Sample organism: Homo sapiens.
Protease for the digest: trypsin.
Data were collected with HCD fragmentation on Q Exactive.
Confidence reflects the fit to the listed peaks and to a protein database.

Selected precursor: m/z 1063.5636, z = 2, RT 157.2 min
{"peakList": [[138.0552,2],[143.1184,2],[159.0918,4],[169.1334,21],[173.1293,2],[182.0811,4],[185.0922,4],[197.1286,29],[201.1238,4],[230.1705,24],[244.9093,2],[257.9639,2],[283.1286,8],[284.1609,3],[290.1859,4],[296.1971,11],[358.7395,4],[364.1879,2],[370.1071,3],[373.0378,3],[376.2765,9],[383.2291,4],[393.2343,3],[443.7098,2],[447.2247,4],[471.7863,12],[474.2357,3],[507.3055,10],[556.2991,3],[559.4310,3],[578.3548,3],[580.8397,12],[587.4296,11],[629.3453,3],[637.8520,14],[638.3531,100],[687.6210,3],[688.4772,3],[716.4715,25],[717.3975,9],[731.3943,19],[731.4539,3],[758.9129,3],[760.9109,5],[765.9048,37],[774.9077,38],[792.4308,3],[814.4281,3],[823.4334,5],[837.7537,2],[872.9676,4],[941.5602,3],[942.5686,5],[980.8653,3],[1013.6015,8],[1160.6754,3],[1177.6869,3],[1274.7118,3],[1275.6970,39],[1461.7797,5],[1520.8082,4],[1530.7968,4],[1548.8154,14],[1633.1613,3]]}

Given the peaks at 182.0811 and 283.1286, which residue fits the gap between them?
The gap comes to 101.0475. The residue that fits is threonine (T), residue mass 101.0477.

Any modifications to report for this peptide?
Yes: a TMT 6/10/11-plex tag on the N-terminus and a TMT 6/10/11-plex tag on K1.

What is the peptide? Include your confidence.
{"[TMT6plex]-K[TMT6plex]EPEAFDWSPVVTY": "99%"}

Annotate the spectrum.
| m/z | ion |
|---|---|
| 182.0811 | y1 +Y |
| 283.1286 | y2 +T |
| 587.4296 | b1 +[TMT6plex]-K[TMT6plex] |
| 716.4715 | b2 +E |
| 942.5686 | b4 +PE |
| 1013.6015 | b5 +A |
| 1160.6754 | b6 +F |
| 1275.6970 | b7 +D |
| 638.3531 | b7(2+) |
| 1461.7797 | b8 +W |
| 731.3943 | b8(2+) |
| 1548.8154 | b9 +S |
| 774.9077 | b9(2+) |
| 823.4334 | b10(2+) +P |
| 872.9676 | b11(2+) +V |
| 364.1879 | y3-H2O |
| 629.3453 | b7-H2O(2+) |
| 1530.7968 | b9-H2O |
| 765.9048 | b9-H2O(2+) |
| 814.4281 | b10-H2O(2+) |
| 559.4310 | a1 |
| 688.4772 | a2 |
| 1520.8082 | a9 |
| 169.1334 | internal PV-CO |
| 173.1293 | internal VT-CO |
| 185.0922 | internal SP |
| 197.1286 | internal PV |
| 201.1238 | internal VT |
| 284.1609 | internal SPV |
| 296.1971 | internal PVV |
| 383.2291 | internal SPVV |
| 159.0918 | Imm-W |
| 230.1705 | intact tag |

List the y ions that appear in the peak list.
y1 and y2.

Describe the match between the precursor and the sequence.
The m/z calculates to 1063.5642, so the error is -0.5 ppm.